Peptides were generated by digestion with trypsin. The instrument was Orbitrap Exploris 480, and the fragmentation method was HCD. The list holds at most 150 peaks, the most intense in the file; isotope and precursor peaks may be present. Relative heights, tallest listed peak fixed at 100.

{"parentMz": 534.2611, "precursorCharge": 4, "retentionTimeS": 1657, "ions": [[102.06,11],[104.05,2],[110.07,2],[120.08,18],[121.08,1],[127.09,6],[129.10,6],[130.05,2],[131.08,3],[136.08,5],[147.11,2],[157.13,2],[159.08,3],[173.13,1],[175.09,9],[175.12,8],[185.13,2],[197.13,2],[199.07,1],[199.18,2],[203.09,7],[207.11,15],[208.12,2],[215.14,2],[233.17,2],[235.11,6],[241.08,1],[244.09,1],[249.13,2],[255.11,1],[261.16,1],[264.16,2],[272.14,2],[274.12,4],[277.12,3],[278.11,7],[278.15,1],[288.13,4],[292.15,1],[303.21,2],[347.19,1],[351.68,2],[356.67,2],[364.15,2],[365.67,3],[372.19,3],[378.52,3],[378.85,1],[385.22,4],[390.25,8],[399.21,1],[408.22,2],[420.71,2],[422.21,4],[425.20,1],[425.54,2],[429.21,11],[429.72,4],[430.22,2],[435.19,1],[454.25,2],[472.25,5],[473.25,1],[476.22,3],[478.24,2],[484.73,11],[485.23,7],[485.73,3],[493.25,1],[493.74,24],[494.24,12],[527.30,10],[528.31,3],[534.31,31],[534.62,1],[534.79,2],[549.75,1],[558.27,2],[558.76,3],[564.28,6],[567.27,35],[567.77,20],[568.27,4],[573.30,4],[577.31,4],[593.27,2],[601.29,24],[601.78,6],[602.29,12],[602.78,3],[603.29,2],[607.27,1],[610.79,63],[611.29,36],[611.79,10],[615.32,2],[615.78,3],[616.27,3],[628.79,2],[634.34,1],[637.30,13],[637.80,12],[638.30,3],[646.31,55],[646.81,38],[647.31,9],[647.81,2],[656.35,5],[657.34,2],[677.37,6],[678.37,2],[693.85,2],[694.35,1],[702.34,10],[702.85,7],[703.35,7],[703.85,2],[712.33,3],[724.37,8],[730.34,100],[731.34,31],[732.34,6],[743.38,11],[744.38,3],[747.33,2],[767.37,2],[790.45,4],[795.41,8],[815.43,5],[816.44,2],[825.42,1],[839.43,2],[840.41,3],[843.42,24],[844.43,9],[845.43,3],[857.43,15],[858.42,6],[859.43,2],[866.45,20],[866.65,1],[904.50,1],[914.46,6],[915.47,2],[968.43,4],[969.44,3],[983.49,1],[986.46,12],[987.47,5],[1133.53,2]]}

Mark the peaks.
y1	175.12
y2	303.21
y3	390.25
y4	527.30
y4^2	264.16
y5	656.35
y6	743.38
y6^2	372.19
y7	857.43
y7^2	429.21
y8	986.46
y8^2	493.74
y9	1133.53
y9^2	567.27
y9^3	378.52
y10^2	610.79
y11^2	646.31
y13^2	767.37
b2	272.14
b3	385.22
b4	472.25
b5	601.29
b6	730.34
b6^2	365.67
b7	843.42
b7^2	422.21
b8	914.46
y7-NH3	840.41
y7-NH3^2	420.71
y8-H2O^2	484.73
y9-H2O^2	558.27
y9-NH3^2	558.76
y10-H2O^2	601.78
y11-H2O^2	637.30
y12-H2O^2	693.85
b2-NH3	255.11
b4-H2O	454.25
b5-H2O^2	292.15
b6-H2O	712.33
b6-H2O^2	356.67
b7-H2O	825.42
b9-H2O	983.49
a5	573.30
a6	702.34
a7	815.43
int AS-CO	131.08
int IA-CO	157.13
int AS	159.08
int IA	185.13
int SF-CO	207.11
int SF	235.11
int EN	244.09
int FE-CO	249.13
int FE	277.12
int SFE	364.15
int ASFE	435.19
imm(E)	102.06
imm(H)	110.07
imm(F)	120.08
imm(F) 13C	121.08
int SF-CO 13C	208.12
y9^3 13C	378.85
y7^2 13C	429.72
y7^2 13C2	430.22
b4 13C	473.25
y8-H2O^2 13C	485.23
y8-H2O^2 13C2	485.73
y8^2 13C	494.24
y4 13C	528.31
y9^2 13C	567.77
y9^2 13C2	568.27
y10^2 13C	611.29
y10^2 13C2	611.79
y11-H2O^2 13C	637.80
y11-H2O^2 13C2	638.30
y11^2 13C	646.81
y11^2 13C2	647.31
y11^2 13C3	647.81
y12-H2O^2 13C	694.35
a6 13C	703.35
b6 13C	731.34
b6 13C2	732.34
y6 13C	744.38
a7 13C	816.44
b7 13C	844.43
b7 13C2	845.43
y7 13C	858.42
y7 13C2	859.43
y8 13C	987.47

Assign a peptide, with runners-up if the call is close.
DRISEEIASFENSEHSKR (prob. 99%)
Apparently also in the isolation window: AMAAFVMAEK [z=2] - y1 147.11, b2 203.09, b3 274.12, y3 347.19, y4 478.24, y5 577.31, y6 724.37, y7 795.41, y8 866.45